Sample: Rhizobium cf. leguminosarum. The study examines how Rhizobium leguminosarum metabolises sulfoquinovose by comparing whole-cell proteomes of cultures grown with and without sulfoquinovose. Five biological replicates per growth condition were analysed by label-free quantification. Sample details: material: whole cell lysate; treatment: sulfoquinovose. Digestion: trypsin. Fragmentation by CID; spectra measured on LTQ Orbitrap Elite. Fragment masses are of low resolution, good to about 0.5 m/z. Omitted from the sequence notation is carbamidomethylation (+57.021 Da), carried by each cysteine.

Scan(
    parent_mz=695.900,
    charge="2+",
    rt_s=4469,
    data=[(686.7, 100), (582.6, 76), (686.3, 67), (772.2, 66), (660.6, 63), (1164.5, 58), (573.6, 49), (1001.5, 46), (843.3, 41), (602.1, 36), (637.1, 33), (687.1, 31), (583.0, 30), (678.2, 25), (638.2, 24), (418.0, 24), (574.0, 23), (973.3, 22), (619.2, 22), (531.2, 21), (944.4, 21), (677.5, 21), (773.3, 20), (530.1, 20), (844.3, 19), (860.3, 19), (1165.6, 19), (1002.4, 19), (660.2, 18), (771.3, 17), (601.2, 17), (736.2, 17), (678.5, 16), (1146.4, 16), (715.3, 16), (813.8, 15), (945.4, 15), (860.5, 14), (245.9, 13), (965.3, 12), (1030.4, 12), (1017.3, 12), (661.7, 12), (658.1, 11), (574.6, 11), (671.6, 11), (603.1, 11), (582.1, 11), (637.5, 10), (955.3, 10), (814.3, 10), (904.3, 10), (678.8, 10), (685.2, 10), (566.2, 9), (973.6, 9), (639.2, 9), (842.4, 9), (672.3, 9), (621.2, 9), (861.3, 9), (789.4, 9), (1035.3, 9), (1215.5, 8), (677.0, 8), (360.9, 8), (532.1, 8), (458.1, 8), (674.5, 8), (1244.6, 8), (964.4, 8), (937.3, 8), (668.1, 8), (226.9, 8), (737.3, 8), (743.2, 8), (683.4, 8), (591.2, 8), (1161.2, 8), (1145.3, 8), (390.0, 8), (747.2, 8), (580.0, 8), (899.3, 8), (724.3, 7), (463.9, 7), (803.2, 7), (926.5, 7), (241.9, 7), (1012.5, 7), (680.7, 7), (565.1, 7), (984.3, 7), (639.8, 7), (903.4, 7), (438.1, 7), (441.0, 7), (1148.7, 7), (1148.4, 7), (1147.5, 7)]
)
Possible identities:
1. LLYGTAGLAIGDVK, 0.50
2. LLYGTAGLALGDVK, 0.50
Mass alone cannot separate the I and L versions.
Observed mass: 1389.785 Da
Fragment ions, taking the likeliest candidate:
226.9	b2
245.9	y2
360.9	y3
390.0	b3
418.0	y4
530.1	b5-18
531.2	y5
532.1	y5 isotope
582.6	y12(2+)
591.2	a6
601.2	b6-18
602.1	y6
603.1	y6 isotope
619.2	b6
686.7	prec-18(2+)
715.3	y7
771.3	b8-18
772.2	y8
773.3	y8 isotope
789.4	b8
843.3	y9
844.3	y9 isotope
860.3	b9
944.4	y10
945.4	y10 isotope
955.3	b10-18
973.3	b10
984.3	y11-17
1001.5	y11
1002.4	y11 isotope
1012.5	b11-18
1030.4	b11
1145.3	b12
1164.5	y12
1165.6	y12 isotope
1244.6	b13